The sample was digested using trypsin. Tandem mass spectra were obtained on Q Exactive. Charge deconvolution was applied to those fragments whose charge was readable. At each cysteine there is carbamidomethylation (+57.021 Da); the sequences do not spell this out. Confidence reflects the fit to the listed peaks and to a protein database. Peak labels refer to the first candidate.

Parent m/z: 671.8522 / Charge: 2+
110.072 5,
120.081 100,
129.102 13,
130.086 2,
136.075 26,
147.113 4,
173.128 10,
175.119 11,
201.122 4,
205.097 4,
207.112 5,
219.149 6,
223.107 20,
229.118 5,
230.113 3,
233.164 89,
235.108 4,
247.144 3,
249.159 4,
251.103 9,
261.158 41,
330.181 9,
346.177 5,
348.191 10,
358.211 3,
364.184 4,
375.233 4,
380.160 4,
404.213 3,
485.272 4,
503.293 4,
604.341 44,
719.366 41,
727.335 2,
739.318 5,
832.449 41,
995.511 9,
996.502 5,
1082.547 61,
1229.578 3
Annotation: 120.08: imm. F, 233.16: a2, 1082.55: y9, 604.34: y5, 832.45: y7, 261.16: b2, 719.37: y6, 136.08: imm. Y, 223.11: internal-SY-CO, 175.12: y1, 173.13: internal-LS-CO, 348.19: b3, 995.51: y8, 330.18: b3-H2O, 251.10: internal-SY, 229.12: internal-LD, 346.18: internal-SYL-H2O, 207.11: internal-FS-CO, 375.23: y3, 364.18: internal-SYL, 201.12: internal-LS, 235.11: internal-FS, 503.29: y4, 358.21: y3-NH3, 230.11: internal-TQ
First choice: LFSYLDTQLSR
Confidence: 99%
Lower-ranked matches: -
Modifications: none
Elemental formula: C61H95N15O19
Monoisotopic mass: 1341.6929 Da
Backbone bonds with an ion: 8 of 10
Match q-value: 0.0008